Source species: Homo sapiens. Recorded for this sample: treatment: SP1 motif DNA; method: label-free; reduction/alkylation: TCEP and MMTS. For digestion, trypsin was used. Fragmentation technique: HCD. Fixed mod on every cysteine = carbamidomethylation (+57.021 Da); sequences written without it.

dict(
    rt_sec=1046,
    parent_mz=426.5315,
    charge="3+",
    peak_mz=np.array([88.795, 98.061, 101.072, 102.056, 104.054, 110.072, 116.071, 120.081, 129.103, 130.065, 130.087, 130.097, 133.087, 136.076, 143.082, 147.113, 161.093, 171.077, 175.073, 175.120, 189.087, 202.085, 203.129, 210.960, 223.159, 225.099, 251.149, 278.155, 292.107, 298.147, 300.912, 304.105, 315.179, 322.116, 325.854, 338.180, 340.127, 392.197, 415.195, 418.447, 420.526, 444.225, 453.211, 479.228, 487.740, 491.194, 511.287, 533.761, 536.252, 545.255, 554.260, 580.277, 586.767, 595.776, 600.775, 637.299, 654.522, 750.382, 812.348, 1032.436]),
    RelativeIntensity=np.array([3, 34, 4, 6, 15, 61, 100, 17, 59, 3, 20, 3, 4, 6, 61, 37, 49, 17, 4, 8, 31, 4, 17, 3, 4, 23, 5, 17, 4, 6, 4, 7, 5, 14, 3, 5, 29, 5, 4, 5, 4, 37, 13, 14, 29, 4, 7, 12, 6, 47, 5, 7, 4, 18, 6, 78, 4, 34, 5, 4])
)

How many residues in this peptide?
A total of 12 residues.

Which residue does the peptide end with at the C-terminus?
K (lysine).

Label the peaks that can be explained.
imm M (104.054), imm H (110.072), y1-H2O (129.103), y1-NH3 (130.087), y1 (147.113), a2 (161.093), b2-H2O (171.077), b2 (189.087), int SN (202.085), int SH (225.099), int HL (251.149), y2 (278.155), int N(+0.98)SH-H2O (322.116), int SHL (338.180), int N(+0.98)SH (340.127), y3 (392.197), p-H2O^3 (420.526), y8^2 (444.225), int N(+0.98)SHL (453.211), y4 (479.228), y9^2 (487.740), y10-H2O^2 (536.252), y10^2 (545.255), y5 (580.277), y11^2 (595.776), y6 (637.299), y7 (750.382)

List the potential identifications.
STN(+0.98)SHLGTSNMK
Match confidence: confident

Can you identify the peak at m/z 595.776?
What appears at m/z 595.776 is y11^2, namely the last 11 residues (TNSHLGTSNMK), charge 2+.

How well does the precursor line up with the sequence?
The deviation from the calculated m/z of 426.5312 is +0.7 ppm.